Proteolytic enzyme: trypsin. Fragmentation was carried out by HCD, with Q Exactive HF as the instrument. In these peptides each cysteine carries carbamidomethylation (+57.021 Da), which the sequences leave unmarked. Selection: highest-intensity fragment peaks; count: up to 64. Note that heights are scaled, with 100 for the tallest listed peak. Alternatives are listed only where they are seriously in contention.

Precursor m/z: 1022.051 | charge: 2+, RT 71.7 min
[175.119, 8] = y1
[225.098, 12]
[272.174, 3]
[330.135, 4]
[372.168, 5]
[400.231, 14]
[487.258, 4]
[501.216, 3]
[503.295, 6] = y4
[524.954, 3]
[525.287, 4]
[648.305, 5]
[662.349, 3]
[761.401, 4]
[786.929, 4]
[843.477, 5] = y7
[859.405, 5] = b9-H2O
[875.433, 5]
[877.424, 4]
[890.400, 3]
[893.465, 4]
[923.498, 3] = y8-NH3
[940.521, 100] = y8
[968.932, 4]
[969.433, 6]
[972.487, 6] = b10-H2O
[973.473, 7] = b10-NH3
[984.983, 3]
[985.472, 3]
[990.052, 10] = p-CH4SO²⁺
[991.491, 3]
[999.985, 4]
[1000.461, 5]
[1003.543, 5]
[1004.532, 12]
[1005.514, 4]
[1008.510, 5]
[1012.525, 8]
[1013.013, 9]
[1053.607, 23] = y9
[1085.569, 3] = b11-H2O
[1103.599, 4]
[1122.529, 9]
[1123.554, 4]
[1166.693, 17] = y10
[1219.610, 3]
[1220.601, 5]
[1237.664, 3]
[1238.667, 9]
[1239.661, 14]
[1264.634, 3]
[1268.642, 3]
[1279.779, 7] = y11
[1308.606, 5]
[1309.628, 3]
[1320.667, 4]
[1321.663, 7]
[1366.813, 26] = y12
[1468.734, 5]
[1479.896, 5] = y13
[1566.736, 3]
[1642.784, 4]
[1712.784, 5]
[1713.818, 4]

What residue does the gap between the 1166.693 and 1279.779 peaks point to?
The gap amounts to 113.086; the matching residue is leucine or isoleucine (L/I) at residue mass 113.084.

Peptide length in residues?
Its length is 19 residues.

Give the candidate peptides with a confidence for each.
GNGTSM[Oxidation]ISLIIPPKDQISR
Conf.: very high
Next best: none close

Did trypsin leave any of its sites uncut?
1 in total, after K14.

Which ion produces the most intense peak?
Ion: y8. m/z: 940.521. Corresponds to the last 8 residues (PPKDQISR), charge 1+.

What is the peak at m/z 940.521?
m/z 940.521: y8, the last 8 residues (PPKDQISR), charge 1+.

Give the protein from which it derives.
Eukaryotic peptide chain release factor subunit 1 (ETF1, P62495), residues 29 to 47.